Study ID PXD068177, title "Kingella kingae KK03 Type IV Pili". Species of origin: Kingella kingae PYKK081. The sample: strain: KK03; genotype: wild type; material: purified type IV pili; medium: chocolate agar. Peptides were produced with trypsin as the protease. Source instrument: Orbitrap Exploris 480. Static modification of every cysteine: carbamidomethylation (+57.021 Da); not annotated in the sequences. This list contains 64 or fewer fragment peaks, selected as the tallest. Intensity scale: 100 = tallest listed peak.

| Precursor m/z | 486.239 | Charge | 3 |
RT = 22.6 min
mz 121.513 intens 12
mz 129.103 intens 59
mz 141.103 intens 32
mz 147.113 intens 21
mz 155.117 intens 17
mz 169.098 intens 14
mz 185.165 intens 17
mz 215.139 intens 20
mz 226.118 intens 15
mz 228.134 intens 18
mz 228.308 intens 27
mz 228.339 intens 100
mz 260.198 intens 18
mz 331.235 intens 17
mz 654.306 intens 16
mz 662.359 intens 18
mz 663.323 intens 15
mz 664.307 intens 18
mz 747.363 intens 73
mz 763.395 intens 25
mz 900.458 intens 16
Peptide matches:
  IEGEQHTSEATVR (confidence 90%)
Elemental formula: C59H97N19O24 | Monoisotopic mass: 1455.6954 Da | Share of listed intensity explained: 14% | Cleavages seen: 3 of 12 | From protein: Outer membrane protein assembly factor BamA (bamA, A0AAX2J2Y1) | Species: Kingella kingae
Assignments: 215.139 -> a2, 662.359 -> y6, 763.395 -> y7, 900.458 -> y8